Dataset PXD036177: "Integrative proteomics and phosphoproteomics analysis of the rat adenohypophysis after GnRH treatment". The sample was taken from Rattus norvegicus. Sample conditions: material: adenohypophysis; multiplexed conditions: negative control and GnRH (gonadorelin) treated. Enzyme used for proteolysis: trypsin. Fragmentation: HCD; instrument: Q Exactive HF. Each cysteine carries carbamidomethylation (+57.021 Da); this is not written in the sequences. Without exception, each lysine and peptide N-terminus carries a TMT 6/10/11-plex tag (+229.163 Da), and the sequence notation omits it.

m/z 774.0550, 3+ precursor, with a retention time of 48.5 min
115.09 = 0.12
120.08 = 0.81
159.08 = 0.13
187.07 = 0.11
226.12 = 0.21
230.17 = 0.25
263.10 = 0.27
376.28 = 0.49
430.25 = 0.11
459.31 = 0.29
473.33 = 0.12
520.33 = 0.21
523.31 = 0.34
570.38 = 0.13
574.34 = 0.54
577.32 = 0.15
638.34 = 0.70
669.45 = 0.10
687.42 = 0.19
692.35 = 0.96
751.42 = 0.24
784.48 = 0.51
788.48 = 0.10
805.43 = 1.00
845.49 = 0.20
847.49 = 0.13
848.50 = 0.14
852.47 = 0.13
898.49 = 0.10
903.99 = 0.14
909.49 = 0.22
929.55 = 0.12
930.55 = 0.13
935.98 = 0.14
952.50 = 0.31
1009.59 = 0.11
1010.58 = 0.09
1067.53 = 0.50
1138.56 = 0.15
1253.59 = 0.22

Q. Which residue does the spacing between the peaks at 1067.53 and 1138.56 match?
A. Gap of 71.03 observed, consistent with residue mass 71.04 for alanine (A).

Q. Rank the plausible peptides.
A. EAFDLFDADGTGTIDM[+15.9949]K [99%]

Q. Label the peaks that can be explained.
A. 120.08 is immonium F | 159.08 is internal GT | 187.07 is internal DA | 230.17 is cleaved tag | 263.10 is internal FD | 376.28 is y(1) | 430.25 is b(2) | 459.31 is y(2)-CH4SO | 523.31 is y(2) | 574.34 is y(3)-CH4SO | 577.32 is b(3) | 638.34 is y(3) | 687.42 is y(4)-CH4SO | 692.35 is b(4) | 751.42 is y(4) | 788.48 is y(5)-CH4SO | 805.43 is b(5) | 845.49 is y(6)-CH4SO | 852.47 is y(5) | 909.49 is y(6) | 952.50 is b(6) | 1067.53 is b(7) | 1138.56 is b(8) | 1253.59 is b(9)

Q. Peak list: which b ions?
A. b2, b3, b4, b5, b6, b7, b8 and b9.

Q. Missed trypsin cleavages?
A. None.

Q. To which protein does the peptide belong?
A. Centrin 2 (Cetn2, G3V9W0), residues 198 to 214.